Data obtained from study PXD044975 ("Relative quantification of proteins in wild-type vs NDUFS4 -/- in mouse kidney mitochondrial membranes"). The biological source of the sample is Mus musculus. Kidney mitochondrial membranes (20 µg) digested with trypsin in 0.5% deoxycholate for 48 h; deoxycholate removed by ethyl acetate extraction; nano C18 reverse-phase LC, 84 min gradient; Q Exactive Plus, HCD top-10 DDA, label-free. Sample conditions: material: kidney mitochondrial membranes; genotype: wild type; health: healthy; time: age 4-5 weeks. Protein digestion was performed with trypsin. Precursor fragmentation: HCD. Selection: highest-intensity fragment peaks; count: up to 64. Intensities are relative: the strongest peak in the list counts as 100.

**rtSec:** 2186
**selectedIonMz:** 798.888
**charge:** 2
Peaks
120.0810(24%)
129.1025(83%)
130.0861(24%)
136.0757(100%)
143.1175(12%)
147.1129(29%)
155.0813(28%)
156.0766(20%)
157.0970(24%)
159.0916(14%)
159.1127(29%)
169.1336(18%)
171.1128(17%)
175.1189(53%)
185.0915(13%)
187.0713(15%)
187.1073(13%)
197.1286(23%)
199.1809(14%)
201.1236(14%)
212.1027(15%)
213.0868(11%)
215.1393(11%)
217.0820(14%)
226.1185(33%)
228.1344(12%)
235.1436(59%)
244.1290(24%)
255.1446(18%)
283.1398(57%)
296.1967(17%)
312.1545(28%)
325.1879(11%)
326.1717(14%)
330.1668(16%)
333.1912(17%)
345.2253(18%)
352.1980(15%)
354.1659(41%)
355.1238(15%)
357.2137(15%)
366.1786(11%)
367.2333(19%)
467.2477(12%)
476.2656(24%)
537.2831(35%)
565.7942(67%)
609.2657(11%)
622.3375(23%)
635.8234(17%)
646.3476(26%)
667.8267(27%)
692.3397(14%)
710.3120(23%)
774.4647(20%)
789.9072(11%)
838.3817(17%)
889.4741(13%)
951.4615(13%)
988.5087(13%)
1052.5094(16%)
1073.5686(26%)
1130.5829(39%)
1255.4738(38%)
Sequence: VYPGQTLQTEM[Oxidation]WK (99%)
Calculated mass: 1595.7654 Da | Share of listed intensity explained: 34% | Protein: Peroxisomal multifunctional enzyme type 2 (Hsd17b4, P51660) | Species: Mus musculus | Observed mass: 1595.761 Da | Termini: one end was not made by the enzyme | Order taken from the database: V1-Y2, P3-Q5, E10-M11
What each peak is: imm Y 136.0757 | y1-H2O+ 129.1025 | a2+ 235.1436 | int(PGQ) 283.1398 | y1+ 147.1129 | y11++ 667.8267 | y1-NH3+ 130.0861 | y5+ 710.3120 | y6+ 838.3817 | y11-CH4SO++ 635.8234 | y2+ 333.1912 | y8+ 1052.5094 | imm W 159.0916 | b9+ 988.5087 | y7+ 951.4615 | y4+ 609.2657